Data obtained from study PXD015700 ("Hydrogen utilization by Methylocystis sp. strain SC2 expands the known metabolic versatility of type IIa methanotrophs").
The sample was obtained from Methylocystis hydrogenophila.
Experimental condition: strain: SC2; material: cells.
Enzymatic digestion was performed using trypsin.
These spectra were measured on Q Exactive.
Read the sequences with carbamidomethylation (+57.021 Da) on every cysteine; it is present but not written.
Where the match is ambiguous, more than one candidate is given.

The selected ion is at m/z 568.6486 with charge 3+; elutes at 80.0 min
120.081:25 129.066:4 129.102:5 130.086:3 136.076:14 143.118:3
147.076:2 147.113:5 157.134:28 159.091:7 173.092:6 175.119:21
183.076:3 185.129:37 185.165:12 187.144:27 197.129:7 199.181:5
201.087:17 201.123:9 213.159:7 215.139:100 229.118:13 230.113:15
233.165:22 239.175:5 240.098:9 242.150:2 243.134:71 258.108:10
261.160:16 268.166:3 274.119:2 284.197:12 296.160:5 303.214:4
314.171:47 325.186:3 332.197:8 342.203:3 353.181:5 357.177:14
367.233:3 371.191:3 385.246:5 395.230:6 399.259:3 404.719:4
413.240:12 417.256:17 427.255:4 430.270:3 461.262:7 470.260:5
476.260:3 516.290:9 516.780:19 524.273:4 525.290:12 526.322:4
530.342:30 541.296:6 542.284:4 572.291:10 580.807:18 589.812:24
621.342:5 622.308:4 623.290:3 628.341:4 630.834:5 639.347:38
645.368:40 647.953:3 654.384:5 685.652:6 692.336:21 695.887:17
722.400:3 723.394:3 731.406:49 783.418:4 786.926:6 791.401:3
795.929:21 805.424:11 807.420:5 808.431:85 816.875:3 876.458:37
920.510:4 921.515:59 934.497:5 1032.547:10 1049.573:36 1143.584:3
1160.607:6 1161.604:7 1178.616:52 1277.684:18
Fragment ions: 175.12 [y1], 303.21 [y2], 417.26 [y3], 530.34 [y4], 645.37 [y5], 808.43 [y6], 404.72 [y6^2+], 921.52 [y7], 461.26 [y7^2+], 1049.57 [y8], 525.29 [y8^2+], 1178.62 [y9], 589.81 [y9^2+], 1277.68 [y10], 639.35 [y10^2+], 695.89 [y11^2+], 731.41 [y12^2+], 795.93 [y13^2+], 243.13 [b2], 314.17 [b3], 427.26 [b4], 526.32 [b5], 783.42 [b7], 628.34 [y5-17], 791.40 [y6-17], 1032.55 [y8-17], 516.29 [y8-18^2+], 516.78 [y8-17^2+], 1160.61 [y9-18], 580.81 [y9-18^2+], 630.83 [y10-17^2+], 722.40 [y12-18^2+], 786.93 [y13-18^2+], 296.16 [b3-18], 215.14 [a2], 399.26 [a4], 157.13 [int AL-28], 173.09 [int EA-28], 183.08 [int EA-18], 185.13 [int AL], 185.17 [int LV-28], 201.09 [int EA], 201.12 [int VE-28], 213.16 [int LV], 229.12 [int VE], 230.11 [int EQ-28], 240.10 [int EQ-18], 242.15 [int QL], 258.11 [int EQ], 284.20 [int ALV], 342.20 [int LVE], 353.18 [int EQL-18], 357.18 [int VEQ], 371.19 [int EQL], 413.24 [int EALV], 470.26 [int LVEQ], 136.08 [imm Y], 1161.60 [y9-18 13C]
What it could be:
- IEALVEQLYDINKR (confidence 99%)
Molecular formula: C76H126N20O24 | Calculated mass: 1702.9254 Da | Explained intensity: 78% | Bond coverage: 13 of 13 | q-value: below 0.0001